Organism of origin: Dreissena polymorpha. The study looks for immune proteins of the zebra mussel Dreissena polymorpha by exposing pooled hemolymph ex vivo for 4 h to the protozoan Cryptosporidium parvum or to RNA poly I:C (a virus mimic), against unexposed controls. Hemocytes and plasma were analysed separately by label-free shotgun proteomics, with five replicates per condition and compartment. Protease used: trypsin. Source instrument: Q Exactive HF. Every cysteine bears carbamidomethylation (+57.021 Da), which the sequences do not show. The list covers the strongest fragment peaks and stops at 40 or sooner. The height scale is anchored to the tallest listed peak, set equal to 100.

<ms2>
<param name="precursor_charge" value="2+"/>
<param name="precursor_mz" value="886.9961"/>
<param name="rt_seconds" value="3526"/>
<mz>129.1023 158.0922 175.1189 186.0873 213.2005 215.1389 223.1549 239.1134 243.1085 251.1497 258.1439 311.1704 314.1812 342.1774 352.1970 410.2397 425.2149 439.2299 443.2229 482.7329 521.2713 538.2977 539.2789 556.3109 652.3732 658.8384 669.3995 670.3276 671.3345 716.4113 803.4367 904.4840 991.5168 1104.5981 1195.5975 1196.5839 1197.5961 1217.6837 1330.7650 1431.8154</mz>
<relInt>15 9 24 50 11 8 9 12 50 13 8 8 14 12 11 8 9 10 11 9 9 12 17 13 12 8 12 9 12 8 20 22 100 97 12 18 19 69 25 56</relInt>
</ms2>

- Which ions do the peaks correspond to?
  991.5168,y9+
1104.5981,y10+
1217.6837,y11+
1431.8154,y13+
186.0873,b2+
243.1085,b3+
1330.7650,y12+
175.1189,y1+
904.4840,y8+
803.4367,y7+
539.2789,b6-NH3+
314.1812,a4+
556.3109,b6+
538.2977,b6-H2O+
342.1774,b4+
443.2229,b5+
425.2149,b5-H2O+
158.0922,a2+
215.1389,internal TL
258.1439,internal GVT
716.4113,y13++

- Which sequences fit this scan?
  NAGVTLLISTGTLNKDR
Reliability: 0.99

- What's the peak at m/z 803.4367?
  That's y7+ at m/z 803.4367, in other words the last 7 residues (GTLNKDR), charge 1+.

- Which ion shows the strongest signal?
  The m/z 991.5168 peak is y9+, meaning the last 9 residues (STGTLNKDR), charge 1+.

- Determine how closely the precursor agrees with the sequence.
  Against the calculated m/z of 886.9969, the error is -0.9 ppm.

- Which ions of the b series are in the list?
  b2, b3, b4, b5 and b6.